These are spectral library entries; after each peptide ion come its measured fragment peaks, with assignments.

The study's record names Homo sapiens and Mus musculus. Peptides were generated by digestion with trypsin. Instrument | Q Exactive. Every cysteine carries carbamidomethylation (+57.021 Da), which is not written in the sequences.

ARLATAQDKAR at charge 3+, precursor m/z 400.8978
84.045;349 [immonium Q-NH3]
84.081;846 [immonium K-NH3]
86.097;552 [immonium L/I]
101.071;261 [immonium Q]
102.055;240
110.071;1000
113.071;153
114.091;210
129.102;794
130.086;286
136.075;165
147.113;319
175.119;296 [y1]
246.156;166 [y2]
252.108;102
257.041;111
257.634;225
300.658;158 [y5-NH3++]
301.037;104
319.047;150
330.147;103
374.250;208 [y3]
377.203;124
394.894;114 [precursor-H2O+++]
395.223;188 [precursor-NH3+++]
412.266;115 [b4]
418.995;142
427.178;134
428.252;100
436.182;146
442.255;133
489.278;293 [y4]
495.302;134 [b5-H2O]
506.285;115
506.787;122
513.314;193 [b5]
550.225;137
584.350;218 [b6]
600.306;100 [y5-NH3]
617.335;128 [y5]
Estimated confidence: 99%

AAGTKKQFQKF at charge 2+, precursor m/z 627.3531
110.071;39
115.087;128 [a2]
120.081;45 [immonium F]
129.102;472
143.081;89 [b2]
167.055;32
175.119;35
200.103;54 [b3]
225.043;35
239.094;91
239.151;50
241.094;36
242.094;37
294.180;154 [y2]
301.149;47 [b4]
385.222;57
404.230;37 [y3-H2O]
473.779;46
486.270;59
497.236;36
509.298;55
514.261;1000
536.303;68 [b10-NH3++]
544.813;263 [b10++]
553.822;73
556.321;46 [y9++]
557.340;33 [b6]
591.835;73 [y10++]
599.350;633
609.346;36
609.837;53
618.344;58 [precursor-H2O++]
618.850;107
685.394;42 [b7]
818.450;55
825.460;51 [y6]
832.467;39 [b8]
870.483;35
953.559;38 [y7]
960.516;106 [b9]
Estimated confidence: 99%

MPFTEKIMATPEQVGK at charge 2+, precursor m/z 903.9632
129.102;242 [y1-H2O]
134.993;63
138.055;64
147.112;82 [y1]
159.091;118
178.053;251
195.014;59
204.134;222 [y2]
210.025;1000
211.009;235
212.020;88
212.041;64
229.100;73 [b2]
303.201;144 [y3]
355.159;139 [PEQ internal]
376.169;138 [b3]
431.262;88 [y4]
477.215;63 [b4]
588.248;66 [b5-H2O]
603.316;69 [PFTEK internal]
606.261;83 [b5]
657.357;371 [y6]
734.351;170 [b6]
758.405;138 [y7]
787.989;64
805.991;162
829.433;273 [y8]
838.437;142 [y15++]
847.435;188 [b7]
894.953;230 [precursor-H2O++]
960.475;262 [y9]
978.475;81 [b8]
1049.507;104 [b9]
1073.564;220 [y10]
1150.562;213 [b10]
1201.663;120 [y11]
1253.211;117
1330.707;73 [y12]
1431.741;130 [y13]
1578.823;72 [y14]
Estimated confidence: 99%